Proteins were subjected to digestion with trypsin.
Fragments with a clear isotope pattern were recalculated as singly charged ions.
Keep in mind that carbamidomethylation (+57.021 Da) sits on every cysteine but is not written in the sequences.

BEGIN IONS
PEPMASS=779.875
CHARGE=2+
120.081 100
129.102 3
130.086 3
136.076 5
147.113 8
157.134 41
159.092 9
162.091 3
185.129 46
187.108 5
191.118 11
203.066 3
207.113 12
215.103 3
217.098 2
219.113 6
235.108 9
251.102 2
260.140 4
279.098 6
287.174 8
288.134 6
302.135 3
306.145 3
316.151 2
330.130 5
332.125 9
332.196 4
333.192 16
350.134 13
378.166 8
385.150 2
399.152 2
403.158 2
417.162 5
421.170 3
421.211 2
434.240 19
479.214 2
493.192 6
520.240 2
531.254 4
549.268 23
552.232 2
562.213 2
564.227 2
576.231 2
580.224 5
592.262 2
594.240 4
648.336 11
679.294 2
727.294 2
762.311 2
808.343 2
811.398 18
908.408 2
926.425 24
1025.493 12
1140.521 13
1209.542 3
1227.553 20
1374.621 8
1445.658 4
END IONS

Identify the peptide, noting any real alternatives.
IAFSDVDYVDTWK [99%]

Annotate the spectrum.
120.081 (F immonium), 185.129 (b2), 157.134 (a2), 926.425 (y7), 549.268 (y4), 1227.553 (y10), 434.240 (y3), 811.398 (y6), 333.192 (y2), 1140.521 (y9), 350.134 (FSD internal), 207.113 (FS-CO internal), 1025.493 (y8), 648.336 (y5), 191.118 (AF-CO internal), 332.125 (FSD-H2O internal), 235.108 (FS internal), 159.092 (W immonium), 147.113 (y1), 378.166 (VDY internal), 1374.621 (y11), 219.113 (AF internal), 279.098 (DY internal), 288.134 (TW internal), 493.192 (DVDY internal), 417.162 (SDVD internal), 330.130 (DVD internal), 187.108 (DV-CO internal), 136.076 (Y immonium), 531.254 (y4-H2O), 260.140 (TW-CO internal), 1445.658 (y12), 332.196 (b3), 215.103 (DV internal), 130.086 (y1-NH3), 302.135 (SDV internal), 129.102 (y1-H2O), 203.066 (SD internal), 306.145 (AFS internal), 421.170 (AFSD internal), 1209.542 (y10-H2O), 251.102 (DY-CO internal), 316.151 (VDT internal), 908.408 (y7-H2O), 217.098 (FS-H2O internal), 479.214 (YVDT internal)

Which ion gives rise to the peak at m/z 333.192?
Ion y2 is the peak at m/z 333.192: the last 2 residues (WK), charge 1+.

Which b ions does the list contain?
b2 and b3.

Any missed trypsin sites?
Missed sites: 0.

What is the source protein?
SFRICE_036660 (SFRICE_036660, A0A2H1W567, Spodoptera frugiperda), residues 67 to 79.